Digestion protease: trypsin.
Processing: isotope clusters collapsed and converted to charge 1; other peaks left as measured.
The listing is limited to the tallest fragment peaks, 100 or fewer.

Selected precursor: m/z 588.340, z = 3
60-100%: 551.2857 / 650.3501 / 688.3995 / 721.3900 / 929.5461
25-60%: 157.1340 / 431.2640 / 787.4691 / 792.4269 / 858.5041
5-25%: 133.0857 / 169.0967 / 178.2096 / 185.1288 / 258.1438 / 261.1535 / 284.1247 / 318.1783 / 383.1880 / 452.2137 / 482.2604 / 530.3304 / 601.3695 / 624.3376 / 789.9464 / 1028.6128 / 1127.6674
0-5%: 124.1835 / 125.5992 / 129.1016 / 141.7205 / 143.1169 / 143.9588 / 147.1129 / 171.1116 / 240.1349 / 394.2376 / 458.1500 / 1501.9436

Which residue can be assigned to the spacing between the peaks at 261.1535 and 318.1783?
Gap of 57.0248 observed, consistent with residue mass 57.0215 for glycine (G).

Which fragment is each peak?
| m/z | ion |
|---|---|
| 147.11 | y1 |
| 261.15 | y2 |
| 318.18 | y3 |
| 431.26 | y4 |
| 530.33 | y5 |
| 601.37 | y6 |
| 688.40 | y7 |
| 787.47 | y8 |
| 394.24 | y8^2+ |
| 858.50 | y9 |
| 929.55 | y10 |
| 1028.61 | y11 |
| 789.95 | y17^2+ |
| 185.13 | b2 |
| 129.10 | y1-18 |
| 157.13 | a2 |
| 143.12 | internal VA-28 |
| 169.10 | internal PA |
| 171.11 | internal VA |
| 240.13 | internal APA |
| 258.14 | internal AVS |
| 284.12 | internal PAD |
| 452.21 | internal PAPAD |
| 482.26 | internal PADVV |
| 551.29 | internal PAPADV |

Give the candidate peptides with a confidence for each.
ALPAPADVVAAVSAVLGNK
Assignment confidence: 99%

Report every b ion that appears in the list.
b2.

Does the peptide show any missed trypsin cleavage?
No, none.

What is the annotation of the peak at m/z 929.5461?
The ion y10 accounts for m/z 929.5461: the last 10 residues (AAVSAVLGNK), charge 1+.

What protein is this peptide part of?
Pyruvate dehydrogenase E1 component subunit beta (LOC113496524, A0A7E5VTA1, Trichoplusia ni), residues 342 to 360.